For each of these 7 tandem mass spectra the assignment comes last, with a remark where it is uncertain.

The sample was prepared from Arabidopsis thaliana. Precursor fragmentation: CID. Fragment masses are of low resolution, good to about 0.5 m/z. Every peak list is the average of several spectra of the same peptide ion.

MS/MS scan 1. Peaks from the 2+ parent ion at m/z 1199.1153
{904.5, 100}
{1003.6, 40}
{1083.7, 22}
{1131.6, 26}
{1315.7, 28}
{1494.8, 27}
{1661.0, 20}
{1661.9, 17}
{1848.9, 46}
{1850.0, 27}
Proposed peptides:
- (+304.21)-MISTSEEIAQVGTISANGER, probability 0.90
Formula: C92[13C]7H169N28[15N]O37S | Monoisotopic mass: 2396.2160 Da
Fragment matches: y9 = 904.5 | y10 = 1003.6 | y11 = 1131.6 | y13 = 1315.7 | y16 = 1661.0 | y16 iso1 = 1661.9 | y18 = 1848.9 | y18 iso1 = 1850.0

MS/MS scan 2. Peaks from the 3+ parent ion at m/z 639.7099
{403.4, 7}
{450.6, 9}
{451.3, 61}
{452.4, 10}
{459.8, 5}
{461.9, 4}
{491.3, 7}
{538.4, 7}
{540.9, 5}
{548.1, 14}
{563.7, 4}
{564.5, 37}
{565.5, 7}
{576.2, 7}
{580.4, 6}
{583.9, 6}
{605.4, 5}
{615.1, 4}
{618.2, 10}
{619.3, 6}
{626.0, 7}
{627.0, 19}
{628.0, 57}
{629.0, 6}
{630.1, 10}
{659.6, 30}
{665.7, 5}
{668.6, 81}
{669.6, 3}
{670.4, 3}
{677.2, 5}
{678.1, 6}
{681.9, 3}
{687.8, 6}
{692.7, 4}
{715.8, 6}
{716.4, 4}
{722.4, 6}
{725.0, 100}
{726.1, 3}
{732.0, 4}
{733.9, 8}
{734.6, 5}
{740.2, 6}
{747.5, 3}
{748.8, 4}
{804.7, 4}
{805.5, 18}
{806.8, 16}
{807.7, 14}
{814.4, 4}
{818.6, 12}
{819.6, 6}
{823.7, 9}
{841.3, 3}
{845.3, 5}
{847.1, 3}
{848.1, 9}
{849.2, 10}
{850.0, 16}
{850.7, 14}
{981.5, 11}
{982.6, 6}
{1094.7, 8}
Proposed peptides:
- (+304.21)-EIAEAYLGTTIK(+304.21), probability 0.99
Formula: C73[13C]14H145N19[15N]2O26 | Monoisotopic mass: 1916.1080 Da
Fragment matches: y1 = 451.3 | y1 iso1 = 452.4 | b7^2 = 548.1 | y2 = 564.5 | y2 iso1 = 565.5 | b9-18^2 or b3 = 618.2 | b9^2 = 627.0 | b10-18^2 = 668.6 | b11-18^2 = 725.0 | b4 = 747.5 | y5-18 = 805.5 | b5 = 818.6 | b5 iso1 = 819.6 | y5 = 823.7 | b6 = 981.5 | b6 iso1 = 982.6 | b7 = 1094.7

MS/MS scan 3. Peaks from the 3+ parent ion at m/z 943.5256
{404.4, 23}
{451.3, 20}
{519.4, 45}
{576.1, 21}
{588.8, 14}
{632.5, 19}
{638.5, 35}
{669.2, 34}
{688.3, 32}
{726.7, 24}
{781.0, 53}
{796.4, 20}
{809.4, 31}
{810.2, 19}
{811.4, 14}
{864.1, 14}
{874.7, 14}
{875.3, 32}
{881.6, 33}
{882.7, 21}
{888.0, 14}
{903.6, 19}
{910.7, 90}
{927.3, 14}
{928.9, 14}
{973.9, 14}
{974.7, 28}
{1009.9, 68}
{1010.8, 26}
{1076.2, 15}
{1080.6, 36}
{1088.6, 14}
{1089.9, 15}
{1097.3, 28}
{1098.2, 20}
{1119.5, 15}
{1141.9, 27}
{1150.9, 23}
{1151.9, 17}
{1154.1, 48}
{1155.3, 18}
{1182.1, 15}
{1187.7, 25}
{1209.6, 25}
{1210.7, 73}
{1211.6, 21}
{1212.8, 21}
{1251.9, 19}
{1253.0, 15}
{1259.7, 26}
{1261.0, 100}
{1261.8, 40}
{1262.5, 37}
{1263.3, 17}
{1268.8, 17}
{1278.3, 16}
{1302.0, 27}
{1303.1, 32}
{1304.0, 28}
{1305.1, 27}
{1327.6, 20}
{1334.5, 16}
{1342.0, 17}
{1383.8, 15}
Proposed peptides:
- (+304.21)-K(+304.21)VSGPVVVADGMAGAAMYELVR, probability 0.99
Formula: C111[13C]14H210N32[15N]2O35S2 | Monoisotopic mass: 2827.5550 Da
Fragment matches: b7^2 = 638.5 | b8^2 = 688.3 | b10^2 = 781.0 | b11^2 = 809.4 | b12^2 = 875.3 | y7 = 881.6 | y7 iso1 = 882.7 | b13^2 = 910.7 | b15^2 = 974.7 | y9 or b16^2 = 1009.9 | y10 = 1080.6 | y12 = 1268.8 | b20^2 = 1278.3 | y13 = 1383.8

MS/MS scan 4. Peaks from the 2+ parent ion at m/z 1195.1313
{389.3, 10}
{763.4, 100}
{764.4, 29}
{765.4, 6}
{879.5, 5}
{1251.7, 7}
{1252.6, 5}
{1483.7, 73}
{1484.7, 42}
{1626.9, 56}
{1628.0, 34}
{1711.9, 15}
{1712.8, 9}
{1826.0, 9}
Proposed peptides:
- (+304.21)-LFLLDSGAQYVDGTTDITR, probability 0.60
Fragment matches: y3 = 389.3 | y7 = 763.4 | y7 iso1 = 764.4 | y11-17 = 1251.7 | y11-17 iso1 = 1252.6 | y14 = 1483.7 | y14 iso1 = 1484.7 | b12 = 1626.9 | b12 iso1 = 1628.0 | y16 = 1711.9 | y16 iso1 = 1712.8

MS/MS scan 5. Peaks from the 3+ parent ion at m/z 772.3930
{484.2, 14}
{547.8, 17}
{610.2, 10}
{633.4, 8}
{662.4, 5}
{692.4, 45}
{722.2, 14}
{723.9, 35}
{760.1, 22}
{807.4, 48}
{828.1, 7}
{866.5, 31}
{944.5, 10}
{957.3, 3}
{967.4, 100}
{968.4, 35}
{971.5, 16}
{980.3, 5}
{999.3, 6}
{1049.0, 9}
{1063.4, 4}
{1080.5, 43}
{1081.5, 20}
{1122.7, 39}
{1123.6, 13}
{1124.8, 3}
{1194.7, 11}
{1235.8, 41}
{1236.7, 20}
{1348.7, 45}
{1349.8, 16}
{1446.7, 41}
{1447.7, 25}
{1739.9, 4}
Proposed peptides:
- (+304.21)-AGSIFDNILIC(+57.02)DDPAYAR, probability 0.90
Formula: C95[13C]7H159N26[15N]O32S | Monoisotopic mass: 2314.1570 Da
Fragment matches: y8^2 = 484.2 | b4 = 633.4 | y6 = 692.4 | y13-17^2 = 760.1 | y7 = 807.4 | y8 = 967.4 | y8 iso1 = 968.4 | y9-17 = 1063.4 | y9 = 1080.5 | y9 iso1 = 1081.5 | b8 = 1122.7 | b8 iso1 = 1123.6 | b9 = 1235.8 | b9 iso1 = 1236.7 | b10 = 1348.7 | b10 iso1 = 1349.8

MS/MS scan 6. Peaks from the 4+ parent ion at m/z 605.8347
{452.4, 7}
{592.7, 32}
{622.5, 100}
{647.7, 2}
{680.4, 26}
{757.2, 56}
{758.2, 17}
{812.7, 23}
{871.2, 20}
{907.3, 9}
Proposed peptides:
- (+304.21)-DLFLNTEEFIDAVASK(+304.21), probability 0.60
Fragment matches: b3 = 680.4 | y11^2 = 757.2 | b11-18^2 = 812.7 | y13^2 = 871.2 | b5 = 907.3

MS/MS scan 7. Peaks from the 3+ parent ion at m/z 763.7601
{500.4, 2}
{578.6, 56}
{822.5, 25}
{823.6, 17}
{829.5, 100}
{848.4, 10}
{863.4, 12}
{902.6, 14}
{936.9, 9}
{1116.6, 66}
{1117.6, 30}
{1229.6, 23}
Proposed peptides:
- (+304.21)-GNPTVEVDIHTSNGIK(+304.21), probability 0.90
Formula: C85[13C]14H165N27[15N]2O32 | Monoisotopic mass: 2288.2586 Da
Fragment matches: y11-18^3 = 500.4 | y8-18^2 = 578.6 | y5 = 822.5 | b14^2 = 863.4 | b6 = 902.6 | b8 = 1116.6 | b8 iso1 = 1117.6 | b9 = 1229.6